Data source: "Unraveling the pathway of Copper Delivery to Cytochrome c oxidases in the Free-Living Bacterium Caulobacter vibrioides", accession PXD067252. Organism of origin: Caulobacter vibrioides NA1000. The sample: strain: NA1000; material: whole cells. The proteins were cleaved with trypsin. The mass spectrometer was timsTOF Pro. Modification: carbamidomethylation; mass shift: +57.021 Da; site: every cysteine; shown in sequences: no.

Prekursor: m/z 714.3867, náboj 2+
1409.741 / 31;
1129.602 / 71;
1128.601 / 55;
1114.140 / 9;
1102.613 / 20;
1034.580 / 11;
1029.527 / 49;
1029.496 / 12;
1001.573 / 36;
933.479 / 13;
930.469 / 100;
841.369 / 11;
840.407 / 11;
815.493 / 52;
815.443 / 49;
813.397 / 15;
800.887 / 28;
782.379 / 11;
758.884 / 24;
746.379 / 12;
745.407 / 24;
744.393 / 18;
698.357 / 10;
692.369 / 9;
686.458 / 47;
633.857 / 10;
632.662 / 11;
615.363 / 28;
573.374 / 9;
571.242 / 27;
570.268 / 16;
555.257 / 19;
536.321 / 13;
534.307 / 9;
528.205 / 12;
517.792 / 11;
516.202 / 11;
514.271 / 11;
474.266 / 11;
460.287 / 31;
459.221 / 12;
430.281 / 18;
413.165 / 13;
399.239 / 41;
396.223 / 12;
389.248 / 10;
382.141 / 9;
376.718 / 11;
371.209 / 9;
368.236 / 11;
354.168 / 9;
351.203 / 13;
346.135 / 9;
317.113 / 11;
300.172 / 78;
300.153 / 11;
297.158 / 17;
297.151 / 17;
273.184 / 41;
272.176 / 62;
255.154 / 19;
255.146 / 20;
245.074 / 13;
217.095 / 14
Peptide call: WIVVDAENAVVGR
Match confidence: near certain
PTMs: none
Intensity explained: 40%
Backbone bonds with an ion: 7 of 12
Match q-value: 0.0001
Protein's organism: Caulobacter vibrioides
Measured neutral mass: 1426.759 Da
Annotation:
272.176 → a2
300.172 → b2
399.239 → b3
430.281 → y4
615.363 → y6
744.393 → y7
815.443 → y8
930.469 → y9
1029.527 → y10
1128.601 → y11
1129.602 → y11 iso1